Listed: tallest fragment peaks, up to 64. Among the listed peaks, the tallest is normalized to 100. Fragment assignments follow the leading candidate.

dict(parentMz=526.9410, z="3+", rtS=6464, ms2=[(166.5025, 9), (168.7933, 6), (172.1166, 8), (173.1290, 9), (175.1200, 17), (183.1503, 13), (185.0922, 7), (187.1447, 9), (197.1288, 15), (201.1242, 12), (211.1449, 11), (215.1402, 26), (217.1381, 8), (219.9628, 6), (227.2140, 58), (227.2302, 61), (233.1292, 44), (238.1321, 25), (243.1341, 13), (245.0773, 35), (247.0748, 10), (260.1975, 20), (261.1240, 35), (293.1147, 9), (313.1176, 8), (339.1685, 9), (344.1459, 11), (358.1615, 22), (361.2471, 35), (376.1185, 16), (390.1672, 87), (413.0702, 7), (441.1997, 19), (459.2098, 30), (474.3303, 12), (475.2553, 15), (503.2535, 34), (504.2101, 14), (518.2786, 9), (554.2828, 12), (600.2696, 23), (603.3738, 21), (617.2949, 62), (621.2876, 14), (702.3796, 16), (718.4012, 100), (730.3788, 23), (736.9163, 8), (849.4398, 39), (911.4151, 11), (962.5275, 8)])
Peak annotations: 718.4012 y6, 390.1672 b3, 617.2949 b5, 233.1292 a2, 849.4398 y7, 261.1240 b2, 245.0773 int(DE), 361.2471 y3, 503.2535 b4, 459.2098 int(DELT), 215.1402 int(LT), 730.3788 b6, 600.2696 b5-NH3, 358.1615 int(DEL), 603.3738 y5, 260.1975 y2, 702.3796 a6, 376.1185 int(MDE), 475.2553 a4, 197.1288 int(LT-H2O), 243.1341 int(EI), 474.3303 y4, 247.0748 int(MD), 293.1147 int(YE), 187.1447 int(LT-CO), 962.5275 y8
Peptide call: PYEINLMDELTLK, almost certain
PTMs: none | Theoretical neutral mass: 1577.8011 Da | Precursor mass error: +0.0 ppm | Explained intensity: 67% | Bond coverage: 10 of 12 | Observed mass: 1577.801 Da | Stretches of unproven order: P1-Y2, L12-K13

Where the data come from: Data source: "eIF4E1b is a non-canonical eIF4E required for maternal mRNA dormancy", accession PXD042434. The sample under study is from Danio rerio. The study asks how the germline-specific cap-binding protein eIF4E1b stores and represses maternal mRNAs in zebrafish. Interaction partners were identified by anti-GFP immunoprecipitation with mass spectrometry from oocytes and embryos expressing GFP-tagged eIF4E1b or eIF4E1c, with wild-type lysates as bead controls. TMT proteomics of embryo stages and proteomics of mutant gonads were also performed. For digestion, trypsin was used. Fragmentation = HCD.